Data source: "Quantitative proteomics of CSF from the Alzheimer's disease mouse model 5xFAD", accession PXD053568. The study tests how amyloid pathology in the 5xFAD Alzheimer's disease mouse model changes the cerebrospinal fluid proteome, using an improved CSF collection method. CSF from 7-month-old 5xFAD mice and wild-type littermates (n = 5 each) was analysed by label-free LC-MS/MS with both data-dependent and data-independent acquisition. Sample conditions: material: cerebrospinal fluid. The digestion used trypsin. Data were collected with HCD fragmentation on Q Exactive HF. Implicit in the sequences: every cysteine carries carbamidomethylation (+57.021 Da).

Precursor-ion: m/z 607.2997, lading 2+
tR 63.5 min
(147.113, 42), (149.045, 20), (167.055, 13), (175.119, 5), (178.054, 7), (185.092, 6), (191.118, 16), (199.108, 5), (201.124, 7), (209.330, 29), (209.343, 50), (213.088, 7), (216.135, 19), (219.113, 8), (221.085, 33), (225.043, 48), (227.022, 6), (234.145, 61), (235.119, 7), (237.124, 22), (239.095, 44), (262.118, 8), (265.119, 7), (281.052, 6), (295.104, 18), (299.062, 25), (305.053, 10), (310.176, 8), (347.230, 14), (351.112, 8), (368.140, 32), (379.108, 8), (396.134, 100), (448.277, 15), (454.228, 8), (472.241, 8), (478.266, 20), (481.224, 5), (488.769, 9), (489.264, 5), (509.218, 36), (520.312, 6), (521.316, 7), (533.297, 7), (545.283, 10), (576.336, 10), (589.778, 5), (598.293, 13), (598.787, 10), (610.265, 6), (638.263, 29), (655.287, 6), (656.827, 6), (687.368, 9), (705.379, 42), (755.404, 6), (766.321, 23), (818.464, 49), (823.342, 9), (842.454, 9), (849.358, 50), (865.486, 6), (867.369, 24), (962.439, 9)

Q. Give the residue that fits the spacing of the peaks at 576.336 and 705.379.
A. A difference of 129.043 is observed; it matches glutamate (E), residue mass 129.043.

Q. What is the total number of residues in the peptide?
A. The peptide has 10 residues.

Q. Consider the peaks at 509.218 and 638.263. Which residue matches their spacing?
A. A gap of 129.045 fits glutamate (E), residue mass 129.043.

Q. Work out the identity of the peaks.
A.
147.113: y1
234.145: y2
347.230: y3
448.277: y4
576.336: y5
705.379: y6
818.464: y7
478.266: y8²⁺
396.134: b3
509.218: b4
638.263: b5
766.321: b6
867.369: b7
216.135: y2-H2O
687.368: y6-H2O
379.108: b3-NH3
849.358: b7-H2O
962.439: b8-H2O
368.140: a3
481.224: a4
610.265: a5
598.293: p-H2O²⁺
598.787: p-NH3²⁺
201.124: int. LS
472.241: int. LEQT

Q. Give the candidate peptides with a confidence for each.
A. M[Oxidation]Q[Ammonia-loss]HLEQTLSK
Probability: 90%
Lower-ranked matches: -

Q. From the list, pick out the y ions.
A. y1, y2, y3, y4, y5, y6, y7 and y8.

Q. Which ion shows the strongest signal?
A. The ion observed at m/z 396.134 is b3. It represents the first 3 residues (MQH), charge 1+.

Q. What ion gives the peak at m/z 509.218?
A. Ion: b4. m/z: 509.218. Corresponds to the first 4 residues (MQHL), charge 1+.

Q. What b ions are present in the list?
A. b3, b4, b5, b6 and b7.